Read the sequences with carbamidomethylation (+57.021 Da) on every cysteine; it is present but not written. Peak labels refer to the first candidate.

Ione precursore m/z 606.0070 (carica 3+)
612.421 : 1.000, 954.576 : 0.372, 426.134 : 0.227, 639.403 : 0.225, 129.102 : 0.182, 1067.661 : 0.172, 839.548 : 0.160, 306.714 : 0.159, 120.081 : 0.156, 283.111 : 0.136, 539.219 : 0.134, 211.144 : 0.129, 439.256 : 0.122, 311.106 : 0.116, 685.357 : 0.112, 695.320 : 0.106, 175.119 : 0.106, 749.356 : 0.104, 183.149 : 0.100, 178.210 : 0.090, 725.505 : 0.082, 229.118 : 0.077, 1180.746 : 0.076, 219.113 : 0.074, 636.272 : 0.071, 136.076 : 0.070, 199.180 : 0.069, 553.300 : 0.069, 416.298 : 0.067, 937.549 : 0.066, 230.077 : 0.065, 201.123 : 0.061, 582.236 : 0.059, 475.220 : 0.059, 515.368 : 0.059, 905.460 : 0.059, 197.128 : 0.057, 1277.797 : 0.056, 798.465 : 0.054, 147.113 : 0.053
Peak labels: 612.42 (y5), 954.58 (y8), 426.13 (b3), 639.40 (y11++), 1067.66 (y9), 839.55 (y7), 306.71 (y5++), 283.11 (a2), 539.22 (b4), 211.14 (int. LP), 439.26 (int. DLPL), 311.11 (b2), 685.36 (b6-CH4SO), 175.12 (y1), 749.36 (b6), 183.15 (int. LP-CO), 725.51 (y6), 229.12 (int. DL), 1180.75 (y10), 636.27 (b5), 136.08 (immonium Y), 553.30 (int. PLIDN), 416.30 (y3), 937.55 (y8-NH3), 230.08 (int. DN), 201.12 (int. DL-CO), 475.22 (b4-CH4SO), 515.37 (y4), 197.13 (int. PV), 1277.80 (y11)
Sequence: M(ox)YDLPLIDNLPVIKR (near certain, 99%)
Elemental formula: C83H138N20O23S | Error: +1.5 ppm | Intensity explained: 83% | Neutral mass: 1814.999 Da | Order not fixed by the main ion series: M1-Y2, I13-K14

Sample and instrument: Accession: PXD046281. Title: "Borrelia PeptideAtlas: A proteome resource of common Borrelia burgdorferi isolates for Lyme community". Species: Borreliella burgdorferi. Sample details: run type: fraction series; strain: B31-5A4; extract: total proteome, high pH reversed-phase fractionation; fraction: fraction 12.